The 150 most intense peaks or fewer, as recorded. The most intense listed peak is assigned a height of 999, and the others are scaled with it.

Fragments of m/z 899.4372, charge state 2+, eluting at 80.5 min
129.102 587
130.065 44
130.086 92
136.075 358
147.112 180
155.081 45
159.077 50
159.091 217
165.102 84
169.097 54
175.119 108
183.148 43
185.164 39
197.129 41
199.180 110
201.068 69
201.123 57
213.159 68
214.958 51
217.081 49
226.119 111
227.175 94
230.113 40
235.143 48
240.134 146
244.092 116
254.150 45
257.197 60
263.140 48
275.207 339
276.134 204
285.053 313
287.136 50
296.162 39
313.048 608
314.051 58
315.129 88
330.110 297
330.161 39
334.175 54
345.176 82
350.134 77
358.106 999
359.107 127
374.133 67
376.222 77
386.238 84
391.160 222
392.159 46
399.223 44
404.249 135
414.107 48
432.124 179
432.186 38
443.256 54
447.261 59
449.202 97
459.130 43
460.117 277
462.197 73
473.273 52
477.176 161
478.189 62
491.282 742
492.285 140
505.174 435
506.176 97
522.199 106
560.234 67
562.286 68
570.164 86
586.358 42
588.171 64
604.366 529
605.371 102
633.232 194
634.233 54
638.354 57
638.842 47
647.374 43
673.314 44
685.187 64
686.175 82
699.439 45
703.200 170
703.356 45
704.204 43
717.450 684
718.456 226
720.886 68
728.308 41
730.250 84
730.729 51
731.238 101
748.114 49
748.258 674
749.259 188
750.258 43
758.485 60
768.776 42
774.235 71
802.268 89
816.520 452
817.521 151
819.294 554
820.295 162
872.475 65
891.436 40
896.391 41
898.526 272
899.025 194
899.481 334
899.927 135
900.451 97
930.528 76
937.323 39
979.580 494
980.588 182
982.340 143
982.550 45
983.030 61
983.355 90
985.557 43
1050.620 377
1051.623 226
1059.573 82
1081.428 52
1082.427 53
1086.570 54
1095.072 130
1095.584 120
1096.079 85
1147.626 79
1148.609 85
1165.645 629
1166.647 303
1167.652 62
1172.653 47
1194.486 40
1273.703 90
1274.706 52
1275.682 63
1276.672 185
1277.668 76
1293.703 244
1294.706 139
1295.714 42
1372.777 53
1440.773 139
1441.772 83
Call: C[Nethylmaleimide]EFQDAYVLLSEKK, probability 0.99
Chemical formula: C81H124N18O26S
Theoretical neutral mass: 1796.8655 Da
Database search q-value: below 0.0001
Observed mass: 1796.860 Da
Order not shown by the fragments: C1-E2
Peak identities: y1 at 147.112, y2 at 275.207, y3 at 404.249, y4 at 491.282, y5 at 604.366, y6 at 717.450, y7 at 816.520, y8 at 979.580, y9 at 1050.620, y10 at 1165.645, y11 at 1293.703, y12 at 1440.773, y12^2 at 720.886, b2 at 358.106, b3 at 505.174, b4 at 633.232, b5 at 748.258, b6 at 819.294, b8 at 1081.428, y1-18 at 129.102, y1-17 at 130.086, y2-18 at 257.197, y3-18 at 386.238, y4-18 at 473.273, y5-18 at 586.358, y6-18 at 699.439, y10-18 at 1147.626, y10-17 at 1148.609, y11-18 at 1275.682, y11-17 at 1276.672, y11-18^2 at 638.354, y11-17^2 at 638.842, b5-18 at 730.250, b5-17 at 731.238, b6-17 at 802.268, a1 at 201.068, a2 at 330.110, a3 at 477.176, VL-28 internal at 185.164, LL-28 internal at 199.180, LS internal at 201.123, VL internal at 213.159, SE internal at 217.081, LL internal at 227.175, YV-28 internal at 235.143, QD internal at 244.092, YV internal at 263.140, FQ internal at 276.134, QDA internal at 315.129, AYV internal at 334.175, SEK internal at 345.176, DAY internal at 350.134, YVL internal at 376.222, FQD internal at 391.160, AYVL internal at 447.261, DAYV internal at 449.202, FQDA internal at 462.197, QDAY internal at 478.189, immonium Y at 136.075, b2+i at 359.107, FQD internal+i at 392.159, y4+i at 492.285, b3+i at 506.176, y5+i at 605.371, b4+i at 634.233, y6+i at 718.456, b5+i at 749.259, b5+2i at 750.258, y7+i at 817.521, b6+i at 820.295, y8+i at 980.588, y9+i at 1051.623, b8+i at 1082.427, y10+i at 1166.647, y10+2i at 1167.652, y11-17+i at 1277.668, y11+i at 1294.706, y11+2i at 1295.714, y12+i at 1441.772

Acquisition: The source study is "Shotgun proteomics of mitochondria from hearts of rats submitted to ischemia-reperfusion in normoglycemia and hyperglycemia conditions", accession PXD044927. The sample is from Rattus norvegicus. Recorded for this sample: material: cardiac mitochondria; treatment: ex vivo ischemia-reperfusion; medium: hyperglycemic Krebs-Henseleit buffer. Digestion was done with trypsin. MS/MS acquired on Q Exactive HF.